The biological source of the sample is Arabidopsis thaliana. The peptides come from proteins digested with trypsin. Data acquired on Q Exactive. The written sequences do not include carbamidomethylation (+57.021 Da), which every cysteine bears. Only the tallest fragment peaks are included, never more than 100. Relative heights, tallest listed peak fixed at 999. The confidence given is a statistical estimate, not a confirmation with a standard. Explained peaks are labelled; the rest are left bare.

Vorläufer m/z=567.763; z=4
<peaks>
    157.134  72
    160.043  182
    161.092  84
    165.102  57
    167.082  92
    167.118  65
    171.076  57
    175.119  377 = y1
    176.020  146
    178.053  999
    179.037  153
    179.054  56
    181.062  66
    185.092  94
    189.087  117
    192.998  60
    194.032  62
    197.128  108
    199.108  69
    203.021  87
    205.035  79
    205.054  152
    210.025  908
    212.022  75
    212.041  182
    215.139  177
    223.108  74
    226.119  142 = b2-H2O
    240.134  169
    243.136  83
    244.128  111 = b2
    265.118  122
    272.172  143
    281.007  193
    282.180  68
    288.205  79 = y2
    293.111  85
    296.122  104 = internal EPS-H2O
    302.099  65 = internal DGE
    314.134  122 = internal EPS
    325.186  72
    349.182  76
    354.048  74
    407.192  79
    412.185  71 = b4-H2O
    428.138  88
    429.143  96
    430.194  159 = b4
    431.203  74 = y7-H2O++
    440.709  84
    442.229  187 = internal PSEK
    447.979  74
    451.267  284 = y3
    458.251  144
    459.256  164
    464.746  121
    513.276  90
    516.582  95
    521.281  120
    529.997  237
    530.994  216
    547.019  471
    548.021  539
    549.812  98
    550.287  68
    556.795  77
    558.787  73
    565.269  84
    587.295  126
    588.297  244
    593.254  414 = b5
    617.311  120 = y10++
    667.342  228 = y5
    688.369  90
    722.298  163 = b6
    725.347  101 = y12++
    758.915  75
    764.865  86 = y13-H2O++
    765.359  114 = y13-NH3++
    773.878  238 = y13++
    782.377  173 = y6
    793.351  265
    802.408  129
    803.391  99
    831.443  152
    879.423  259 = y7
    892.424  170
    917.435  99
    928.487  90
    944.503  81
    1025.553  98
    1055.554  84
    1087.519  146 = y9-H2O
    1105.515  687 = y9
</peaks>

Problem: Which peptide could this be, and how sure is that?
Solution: KDGEYEPSEKPEPDTDYIR
Probability: 0.99

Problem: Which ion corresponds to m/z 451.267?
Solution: You are looking at y3 at m/z 451.267, which corresponds to the last 3 residues (YIR), charge 1+.

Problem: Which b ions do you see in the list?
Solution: b2, b4, b5 and b6.

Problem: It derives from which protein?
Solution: Phospholipase D alpha 2 (PLDALPHA2, Q9SSQ9), residues 631 to 649 (shared; other genes: 2).

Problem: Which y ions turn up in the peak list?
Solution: y1, y2, y3, y5, y6, y7, y9, y10, y12 and y13.